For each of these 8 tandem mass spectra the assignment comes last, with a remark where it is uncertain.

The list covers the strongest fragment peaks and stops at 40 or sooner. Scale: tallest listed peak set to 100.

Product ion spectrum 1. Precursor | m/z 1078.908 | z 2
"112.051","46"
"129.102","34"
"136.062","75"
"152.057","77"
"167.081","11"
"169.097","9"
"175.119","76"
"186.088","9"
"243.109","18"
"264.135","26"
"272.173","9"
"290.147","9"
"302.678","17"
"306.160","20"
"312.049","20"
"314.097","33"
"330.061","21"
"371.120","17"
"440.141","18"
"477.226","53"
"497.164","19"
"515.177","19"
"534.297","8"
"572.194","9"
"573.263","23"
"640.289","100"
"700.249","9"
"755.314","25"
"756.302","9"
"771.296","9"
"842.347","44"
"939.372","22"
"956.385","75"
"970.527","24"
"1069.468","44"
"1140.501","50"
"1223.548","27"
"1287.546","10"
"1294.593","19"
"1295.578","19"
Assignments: 175.119 is y1 | 306.160 is y2 | 477.226 is y4 | 640.289 is y5 | 755.314 is y6 | 842.347 is y7 | 956.385 is y8 | 1069.468 is y9 | 1140.501 is y10 | 1287.546 is y11 | 939.372 is y8-NH3 | 1223.548 is y11-CH4SO | 1294.593 is y12-CH4SO | 314.097 is b3-H3PO4 | 371.120 is b4-H3PO4 | 515.177 is b6-H3PO4 | 572.194 is b7-H3PO4 | 700.249 is b8-H3PO4 | 771.296 is b9-H3PO4 | 186.088 is int(GQ) | 243.109 is int(GGQ)
Ranked matches:
* S(ph)EDGSGGQAM(ox)ALNSDYGNMR via the M+1 peak - likely, 70%
* SEDGS(ph)GGQAM(ox)ALNSDYGNMR via the M+1 peak - long shot, 30%

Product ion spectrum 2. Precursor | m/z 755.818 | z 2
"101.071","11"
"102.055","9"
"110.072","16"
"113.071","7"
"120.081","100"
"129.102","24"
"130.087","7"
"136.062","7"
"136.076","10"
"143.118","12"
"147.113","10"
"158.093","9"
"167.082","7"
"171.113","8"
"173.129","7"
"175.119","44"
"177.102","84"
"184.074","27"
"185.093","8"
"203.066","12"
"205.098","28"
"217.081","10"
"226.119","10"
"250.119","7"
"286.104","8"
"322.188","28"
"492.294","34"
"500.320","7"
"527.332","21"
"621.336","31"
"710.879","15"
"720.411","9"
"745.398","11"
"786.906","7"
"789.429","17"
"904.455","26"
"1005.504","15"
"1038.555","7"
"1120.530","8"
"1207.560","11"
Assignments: 175.119 is y1 | 322.188 is y2 | 492.294 is y4 | 621.336 is y5 | 720.411 is y6 | 205.098 is b2 | 158.093 is y1-NH3 | 789.429 is y7-H3PO4 | 904.455 is y8-H3PO4 | 1005.504 is y9-H3PO4 | 1120.530 is y10-H3PO4 | 1207.560 is y11-H3PO4 | 177.102 is a2 | 143.118 is int(GI-CO) | 171.113 is int(GI) | 203.066 is int(SD) | 217.081 is int(DT) | 102.055 is imm E | 120.081 is imm F
Ranked matches:
* GFSDTDS(ph)VEGIFR via the M+1 peak - near certain, 99%
Modifications: phosphorylation on S7
Intensity explained: 68%

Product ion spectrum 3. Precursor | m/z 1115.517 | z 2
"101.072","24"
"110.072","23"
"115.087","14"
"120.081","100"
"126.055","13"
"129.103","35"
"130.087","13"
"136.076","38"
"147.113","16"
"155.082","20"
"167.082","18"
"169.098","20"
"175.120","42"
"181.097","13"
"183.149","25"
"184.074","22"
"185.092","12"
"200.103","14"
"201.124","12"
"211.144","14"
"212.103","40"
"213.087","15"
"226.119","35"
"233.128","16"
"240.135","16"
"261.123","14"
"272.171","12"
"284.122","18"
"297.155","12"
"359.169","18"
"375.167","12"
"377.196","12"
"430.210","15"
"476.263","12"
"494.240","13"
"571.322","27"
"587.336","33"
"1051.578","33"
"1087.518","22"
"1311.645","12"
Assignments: 175.120 is y1 | 377.196 is y3 | 587.336 is y5 | 261.123 is b2 | 375.167 is b3 | 1051.578 is y10-H3PO4 | 1311.645 is y12-H3PO4 | 233.128 is a2 | 359.169 is int(PNF) | 430.210 is int(PNFA) | 120.081 is imm F | 136.076 is imm Y
Ranked matches:
* YPNFANLEMPLNAS(ph)PIAMR via the M+1 peak - very likely, 85%
Modifications: phosphorylation on S14
Intensity explained: 39%

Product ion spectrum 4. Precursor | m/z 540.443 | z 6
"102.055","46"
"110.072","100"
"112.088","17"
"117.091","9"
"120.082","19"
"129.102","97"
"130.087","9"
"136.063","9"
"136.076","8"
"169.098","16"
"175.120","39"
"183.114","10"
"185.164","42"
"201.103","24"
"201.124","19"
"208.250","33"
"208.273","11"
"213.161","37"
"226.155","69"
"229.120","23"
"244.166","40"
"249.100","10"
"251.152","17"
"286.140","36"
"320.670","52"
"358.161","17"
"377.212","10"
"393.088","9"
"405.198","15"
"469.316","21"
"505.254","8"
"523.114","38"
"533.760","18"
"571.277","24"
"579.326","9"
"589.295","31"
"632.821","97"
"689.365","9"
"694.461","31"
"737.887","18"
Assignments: 244.166 is y2 | 469.316 is y4 | 694.461 is y6 | 213.161 is b2 | 129.102 is y1-H2O | 130.087 is y1-NH3 | 226.155 is y2-H2O | 185.164 is a2 | 358.161 is int(VEE) | 102.055 is imm E | 110.072 is imm H
Ranked matches:
* VLVEEVEDEDLHKPVSSSET(ph)PAAPKPKPK via the M+2 peak - long shot, 25%
* VLVEEVEDEDLHKPVS(ph)SSETPAAPKPKPK via the M+2 peak - long shot, 10%
* VLVEEVEDEDLHKPVSS(ph)SETPAAPKPKPK via the M+2 peak - long shot, 10%
* VLVEEVEDEDLHKPVSSS(ph)ETPAAPKPKPK via the M+2 peak - long shot, 10%

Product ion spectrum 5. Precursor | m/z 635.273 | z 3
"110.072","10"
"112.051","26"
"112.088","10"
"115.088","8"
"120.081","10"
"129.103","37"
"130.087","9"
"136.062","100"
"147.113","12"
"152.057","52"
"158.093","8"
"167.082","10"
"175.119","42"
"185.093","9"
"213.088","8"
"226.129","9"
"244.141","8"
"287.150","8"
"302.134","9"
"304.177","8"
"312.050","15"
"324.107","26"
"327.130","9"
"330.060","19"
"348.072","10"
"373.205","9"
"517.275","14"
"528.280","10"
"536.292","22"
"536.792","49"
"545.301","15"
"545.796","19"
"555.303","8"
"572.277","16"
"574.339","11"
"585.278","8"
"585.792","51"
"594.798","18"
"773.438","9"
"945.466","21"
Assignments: 175.119 is y1 | 572.277 is y5 | 304.177 is b2 | 158.093 is y1-NH3 | 585.278 is y12-H3PO4++ | 287.150 is b2-NH3 | 373.205 is b3-H2O | 112.088 is imm R-NH3 | 120.081 is imm F
Ranked matches:
* RFSGSTAASGNQS(ph)PNGER via the M+1 peak - long shot, 25%
* RFSGSTAAS(ph)GNQSPNGER via the M+1 peak - long shot, 10%
* RFS(ph)GSTAASGNQSPNGER via the M+1 peak - long shot, 10%
* RFSGS(ph)TAASGNQSPNGER via the M+1 peak - long shot, 5%

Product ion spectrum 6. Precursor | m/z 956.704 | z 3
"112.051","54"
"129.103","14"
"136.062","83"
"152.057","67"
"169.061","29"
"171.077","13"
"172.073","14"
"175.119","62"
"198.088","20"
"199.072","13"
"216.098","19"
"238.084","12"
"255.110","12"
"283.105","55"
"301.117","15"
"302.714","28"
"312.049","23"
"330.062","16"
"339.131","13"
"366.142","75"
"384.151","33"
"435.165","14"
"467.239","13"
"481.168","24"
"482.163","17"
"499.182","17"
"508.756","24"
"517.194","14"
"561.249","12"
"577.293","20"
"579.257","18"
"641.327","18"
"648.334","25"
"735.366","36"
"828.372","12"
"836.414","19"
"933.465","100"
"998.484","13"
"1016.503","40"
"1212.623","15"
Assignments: 175.119 is y1 | 577.293 is y5 | 648.334 is y6 | 735.366 is y7 | 836.414 is y8 | 933.465 is y9 | 467.239 is y9++ | 301.117 is b3 | 517.194 is b5 | 1016.503 is y10-H3PO4 | 508.756 is y10-H3PO4++ | 1212.623 is y12-H3PO4 | 169.061 is b2-H2O | 283.105 is b3-H2O | 384.151 is b4-H2O | 499.182 is b5-H2O | 172.073 is int(GN) | 198.088 is int(NT-H2O) | 216.098 is int(NT)
Ranked matches:
* EGNTDPS(ph)S(ph)TSHPTSPVT(ph)PTSASSLDR - long shot, 35%
* EGNTDPSS(ph)T(ph)SHPTSPVT(ph)PTSASSLDR - long shot, 35%
* EGNTDPS(ph)ST(ph)SHPTSPVT(ph)PTSASSLDR - long shot, 20%

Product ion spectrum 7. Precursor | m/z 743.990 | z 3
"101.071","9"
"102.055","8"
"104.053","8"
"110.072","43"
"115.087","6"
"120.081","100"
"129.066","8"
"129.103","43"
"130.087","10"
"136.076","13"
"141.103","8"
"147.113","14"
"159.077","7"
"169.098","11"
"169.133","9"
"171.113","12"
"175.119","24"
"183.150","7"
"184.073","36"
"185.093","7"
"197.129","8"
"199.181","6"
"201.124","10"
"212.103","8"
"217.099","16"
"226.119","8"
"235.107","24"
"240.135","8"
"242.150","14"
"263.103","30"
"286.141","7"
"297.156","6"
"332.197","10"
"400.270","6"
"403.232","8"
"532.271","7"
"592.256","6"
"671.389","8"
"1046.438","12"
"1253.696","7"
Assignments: 147.113 is y1 | 332.197 is y3 | 403.232 is y4 | 532.271 is y5 | 263.103 is b2 | 129.103 is y1-H2O | 130.087 is y1-NH3 | 1046.438 is y11-H3PO4 | 592.256 is y12-H3PO4++ | 235.107 is a2 | 129.066 is int(GA) | 171.113 is int(LG) | 201.124 is int(SL) | 242.150 is int(LGA) | 286.141 is int(DLG) | 101.071 is imm Q | 102.055 is imm E | 104.053 is imm M | 110.072 is imm H | 120.081 is imm F
Ranked matches:
* FDLGALMSLHGES(ph)GSDEAGQK via the M+1 peak - toss-up, 60%
* FDLGALMSLHGESGS(ph)DEAGQK via the M+1 peak - long shot, 25%

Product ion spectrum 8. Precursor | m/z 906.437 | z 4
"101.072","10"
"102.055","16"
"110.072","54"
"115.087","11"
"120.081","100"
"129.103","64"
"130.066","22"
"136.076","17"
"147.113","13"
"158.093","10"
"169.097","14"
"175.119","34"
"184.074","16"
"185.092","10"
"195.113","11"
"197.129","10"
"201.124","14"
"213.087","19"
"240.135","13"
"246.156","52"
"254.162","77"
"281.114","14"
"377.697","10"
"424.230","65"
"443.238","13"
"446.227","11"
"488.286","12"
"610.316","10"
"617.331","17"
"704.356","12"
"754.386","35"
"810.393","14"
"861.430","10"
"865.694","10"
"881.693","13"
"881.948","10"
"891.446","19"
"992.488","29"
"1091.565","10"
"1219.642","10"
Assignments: 175.119 is y1 | 246.156 is y2 | 488.286 is y4 | 617.331 is y5 | 754.386 is y6 | 377.697 is y6++ | 891.446 is y7 | 446.227 is y7++ | 992.488 is y8 | 1091.565 is y9 | 610.316 is y11++ | 704.356 is y13++ | 810.393 is y15++ | 254.162 is b2 | 158.093 is y1-NH3 | 424.230 is b4-H3PO4 | 185.092 is int(PS) | 201.124 is int(TV) | 213.087 is int(PD) | 102.055 is imm E | 110.072 is imm H
Ranked matches:
* RPST(ph)PGGRPIPM(ox)TVVEETPDSTGAVTHHEIEAR via the M+2 peak - toss-up, 50%
* RPS(ph)TPGGRPIPM(ox)TVVEETPDSTGAVTHHEIEAR via the M+2 peak - long shot, 35%

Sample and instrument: Organism: Neurospora crassa. Proteins were digested with trypsin. The peptides were measured on Q Exactive.